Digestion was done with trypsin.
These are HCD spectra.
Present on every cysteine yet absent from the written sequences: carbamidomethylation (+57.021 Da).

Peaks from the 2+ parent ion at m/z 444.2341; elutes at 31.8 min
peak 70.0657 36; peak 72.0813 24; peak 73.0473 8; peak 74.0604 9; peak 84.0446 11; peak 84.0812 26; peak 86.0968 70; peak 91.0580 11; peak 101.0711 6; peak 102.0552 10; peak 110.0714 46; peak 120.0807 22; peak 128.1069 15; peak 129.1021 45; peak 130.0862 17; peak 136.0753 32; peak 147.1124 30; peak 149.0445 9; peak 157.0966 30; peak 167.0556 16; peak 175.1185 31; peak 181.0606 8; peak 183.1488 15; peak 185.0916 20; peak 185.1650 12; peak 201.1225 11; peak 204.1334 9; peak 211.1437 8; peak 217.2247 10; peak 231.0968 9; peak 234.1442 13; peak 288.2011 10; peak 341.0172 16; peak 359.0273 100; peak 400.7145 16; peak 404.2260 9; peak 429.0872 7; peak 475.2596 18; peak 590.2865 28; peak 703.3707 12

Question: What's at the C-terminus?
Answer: R, arginine.

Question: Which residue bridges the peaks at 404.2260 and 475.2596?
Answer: The spacing comes out at 71.0336. That corresponds to alanine (A), residue mass 71.0371.

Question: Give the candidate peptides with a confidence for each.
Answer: SPLDAAASR
Estimated confidence: secure, 99%

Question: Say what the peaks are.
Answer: y1 +R (175.1185) | y4 +AAS (404.2260) | y5 +A (475.2596) | y6 +D (590.2865) | y7 +L (703.3707) | y8^2 +P (400.7145) | b2 +SP (185.0916) | a2 (157.0966) | immonium P (70.0657) | immonium L/I (86.0968)

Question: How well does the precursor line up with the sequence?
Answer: Error +3.2 ppm vs. calculated m/z 444.2327.

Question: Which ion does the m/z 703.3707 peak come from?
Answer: The signal at m/z 703.3707 corresponds to y7, namely the last 7 residues (LDAAASR), charge 1+.